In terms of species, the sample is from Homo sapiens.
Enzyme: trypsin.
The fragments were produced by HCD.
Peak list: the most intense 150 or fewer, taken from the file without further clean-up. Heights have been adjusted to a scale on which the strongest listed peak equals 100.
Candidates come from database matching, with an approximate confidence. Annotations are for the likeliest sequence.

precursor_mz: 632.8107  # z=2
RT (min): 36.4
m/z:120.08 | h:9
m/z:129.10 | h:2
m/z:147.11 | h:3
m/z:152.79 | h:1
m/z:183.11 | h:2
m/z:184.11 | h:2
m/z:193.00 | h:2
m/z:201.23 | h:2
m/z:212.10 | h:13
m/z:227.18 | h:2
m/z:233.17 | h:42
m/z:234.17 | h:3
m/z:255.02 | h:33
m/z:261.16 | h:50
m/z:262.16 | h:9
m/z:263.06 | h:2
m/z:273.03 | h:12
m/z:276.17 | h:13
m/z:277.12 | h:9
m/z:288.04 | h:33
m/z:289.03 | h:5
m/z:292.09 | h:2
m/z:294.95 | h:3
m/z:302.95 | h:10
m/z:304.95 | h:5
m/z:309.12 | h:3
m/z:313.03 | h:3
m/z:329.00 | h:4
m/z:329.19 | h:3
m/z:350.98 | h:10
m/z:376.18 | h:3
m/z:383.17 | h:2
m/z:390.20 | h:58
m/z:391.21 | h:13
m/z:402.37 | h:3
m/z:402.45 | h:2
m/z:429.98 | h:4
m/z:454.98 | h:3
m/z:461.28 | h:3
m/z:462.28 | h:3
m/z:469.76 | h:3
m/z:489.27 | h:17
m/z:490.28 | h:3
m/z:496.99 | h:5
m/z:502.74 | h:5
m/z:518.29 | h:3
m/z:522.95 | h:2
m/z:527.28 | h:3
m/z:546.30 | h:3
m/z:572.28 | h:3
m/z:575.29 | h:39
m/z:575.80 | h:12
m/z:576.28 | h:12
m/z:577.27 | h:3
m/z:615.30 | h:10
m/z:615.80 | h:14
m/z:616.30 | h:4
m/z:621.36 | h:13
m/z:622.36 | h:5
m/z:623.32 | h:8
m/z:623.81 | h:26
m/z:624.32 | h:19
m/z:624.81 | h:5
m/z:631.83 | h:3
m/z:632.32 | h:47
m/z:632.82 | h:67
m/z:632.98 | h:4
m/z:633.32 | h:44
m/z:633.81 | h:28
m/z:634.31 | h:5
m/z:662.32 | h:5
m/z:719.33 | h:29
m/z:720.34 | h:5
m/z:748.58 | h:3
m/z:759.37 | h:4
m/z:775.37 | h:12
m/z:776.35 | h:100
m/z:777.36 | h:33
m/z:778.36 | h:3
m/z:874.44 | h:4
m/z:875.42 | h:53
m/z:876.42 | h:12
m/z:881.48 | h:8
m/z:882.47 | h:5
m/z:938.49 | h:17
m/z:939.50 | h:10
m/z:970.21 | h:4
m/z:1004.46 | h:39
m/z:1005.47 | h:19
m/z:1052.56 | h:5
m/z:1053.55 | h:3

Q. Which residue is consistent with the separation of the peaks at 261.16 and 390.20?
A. Here the gap is 129.04, a match for glutamate (E) with its residue mass of 129.04.

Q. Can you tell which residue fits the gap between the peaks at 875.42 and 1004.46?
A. Measured gap 129.04 versus residue mass 129.04: a match to glutamate (E).

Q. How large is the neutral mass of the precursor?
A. Computed: 1263.607 Da. Method: (m/z − 1.00728) × 2.

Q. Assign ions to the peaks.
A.
276.17  y2
719.33  y7
776.35  y8
875.42  y9
1004.46  y10
502.74  y10++
261.16  b2
390.20  b3
489.27  b4
546.30  b5
874.44  b9
233.17  a2
461.28  a4
623.81  parent-H2O++
277.12  int(FE)
120.08  Imm-F
234.17  a2 13C
262.16  b2 13C
391.21  b3 13C
490.28  b4 13C
624.32  parent-H2O++ 13C
624.81  parent-H2O++ 13C2
720.34  y7 13C
777.36  y8 13C
778.36  y8 13C2
876.42  y9 13C
1005.47  y10 13C

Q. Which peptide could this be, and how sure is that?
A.
* LFEVGGSPSN(+0.98)TR: 99%

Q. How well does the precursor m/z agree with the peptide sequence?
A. Error in ppm: -2.1 (calculated m/z 632.8120).

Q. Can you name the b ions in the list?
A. b2, b3, b4, b5 and b9.

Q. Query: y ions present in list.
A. y2, y7, y8, y9 and y10.